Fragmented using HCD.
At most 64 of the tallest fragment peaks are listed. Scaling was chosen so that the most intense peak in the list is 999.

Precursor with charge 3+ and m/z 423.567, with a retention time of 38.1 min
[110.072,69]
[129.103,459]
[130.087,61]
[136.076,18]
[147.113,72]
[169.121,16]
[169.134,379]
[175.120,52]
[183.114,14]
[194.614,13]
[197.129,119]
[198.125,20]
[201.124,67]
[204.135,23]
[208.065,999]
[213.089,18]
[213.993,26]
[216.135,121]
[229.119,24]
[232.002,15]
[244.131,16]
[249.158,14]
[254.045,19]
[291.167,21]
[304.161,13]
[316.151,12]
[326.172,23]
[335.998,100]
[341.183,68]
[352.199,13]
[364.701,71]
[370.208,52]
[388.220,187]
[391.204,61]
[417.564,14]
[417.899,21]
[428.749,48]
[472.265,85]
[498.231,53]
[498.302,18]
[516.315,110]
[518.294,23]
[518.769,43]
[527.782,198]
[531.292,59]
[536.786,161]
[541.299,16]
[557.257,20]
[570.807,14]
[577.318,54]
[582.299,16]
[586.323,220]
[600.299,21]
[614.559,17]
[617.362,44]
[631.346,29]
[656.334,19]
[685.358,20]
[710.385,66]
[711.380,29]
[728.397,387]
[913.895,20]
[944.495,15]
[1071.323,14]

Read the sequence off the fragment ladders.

Taking the precursor at m/z 423.567 with its charge of 3+, we get a neutral mass of 1267.679 Da.

y ladder as read from the C-terminus, with water plus a proton (19.018) as the base:
y1 147.113: +128.095 = K
y2 204.135: +57.022 = G
y3 291.167: +87.032 = S
y4 388.220: +97.053 = P
y5 516.315: +128.095 = K
y6 631.346: +115.031 = D
y7 728.397: +97.051 = P
The gap from the last y ion to the whole peptide (MH+) is 540.29, which corresponds to residues left unassigned

b ions: N-terminus first, starting mass one proton (1.007):
b2 197.129: +196.122 = a gap that could be P + V
b3 326.172: +129.043 = E
b5 541.299: +215.127 = a gap that could be K + S

Result: [gap 196.122]E[gap 215.127]PDKPSGK, incomplete where a mass is shown.

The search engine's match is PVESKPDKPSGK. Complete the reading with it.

Gap 196.122 -> PV (196.121)
Gap 215.127 -> SK (215.127)
Peptide mass: 1267.677 Da (calculated).

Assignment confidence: almost certain, 99%
Peak identities: 129.103 -> y1-H2O | 728.397 -> y7 | 169.134 -> a2 | 586.323 -> y11++ | 527.782 -> y10-H2O++ | 388.220 -> y4 | 536.786 -> y10++ | 216.135 -> internal SK | 197.129 -> b2 | 516.315 -> y5 | 472.265 -> y9++ | 147.113 -> y1 | 364.701 -> y7++ | 341.183 -> internal KPD | 201.124 -> internal VE-CO | 710.385 -> y7-H2O | 130.087 -> y1-NH3 | 577.318 -> y11-H2O++ | 370.208 -> y4-H2O | 428.749 -> y8++ | 631.346 -> y6 | 229.119 -> internal VE | 204.135 -> y2 | 326.172 -> b3 | 291.167 -> y3 | 198.125 -> internal SK-H2O | 213.089 -> internal PD | 498.302 -> y5-H2O | 541.299 -> b5 | 244.131 -> internal DK | 417.564 -> parent-H2O+++ | 194.614 -> y4++ | 316.151 -> internal VES